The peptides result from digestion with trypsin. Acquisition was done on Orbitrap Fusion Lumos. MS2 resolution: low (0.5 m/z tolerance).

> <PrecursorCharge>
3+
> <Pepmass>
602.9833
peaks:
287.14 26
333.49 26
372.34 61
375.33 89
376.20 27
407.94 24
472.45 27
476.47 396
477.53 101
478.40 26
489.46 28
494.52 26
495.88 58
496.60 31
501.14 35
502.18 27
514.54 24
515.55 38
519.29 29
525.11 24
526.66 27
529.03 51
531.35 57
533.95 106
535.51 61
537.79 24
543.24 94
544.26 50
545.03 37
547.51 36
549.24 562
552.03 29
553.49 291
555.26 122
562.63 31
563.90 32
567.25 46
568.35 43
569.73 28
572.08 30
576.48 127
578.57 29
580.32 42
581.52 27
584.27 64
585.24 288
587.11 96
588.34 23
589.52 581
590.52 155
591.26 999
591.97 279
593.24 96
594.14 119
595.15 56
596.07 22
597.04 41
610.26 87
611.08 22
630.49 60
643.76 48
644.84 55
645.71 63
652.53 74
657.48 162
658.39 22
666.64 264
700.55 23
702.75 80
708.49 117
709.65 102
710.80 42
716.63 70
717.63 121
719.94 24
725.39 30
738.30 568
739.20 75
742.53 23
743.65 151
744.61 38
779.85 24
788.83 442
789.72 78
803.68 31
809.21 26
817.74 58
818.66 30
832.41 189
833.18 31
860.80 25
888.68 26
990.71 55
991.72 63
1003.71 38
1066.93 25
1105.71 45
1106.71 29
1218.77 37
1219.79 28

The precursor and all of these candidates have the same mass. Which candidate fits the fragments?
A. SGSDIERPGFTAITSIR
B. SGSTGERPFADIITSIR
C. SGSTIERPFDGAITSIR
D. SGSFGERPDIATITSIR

Answer: B
Matched b and y fragment ions: 11 for A, 23 for B, 13 for C and 12 for D.

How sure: 0.99
Peak annotations:
375.33 → y(3)
376.20 → y(3) 13C
476.47 → y(4)
477.53 → y(4) 13C
519.29 → b(6)
553.49 → b(11)²⁺
555.26 → y(15)³⁺
589.52 → y(5)
590.52 → y(5) 13C
610.26 → b(12)²⁺
657.48 → b(13)-H2O²⁺ or b(7)-H2O
666.64 → b(13)²⁺
738.30 → y(13)²⁺
788.83 → y(14)²⁺
832.41 → y(15)²⁺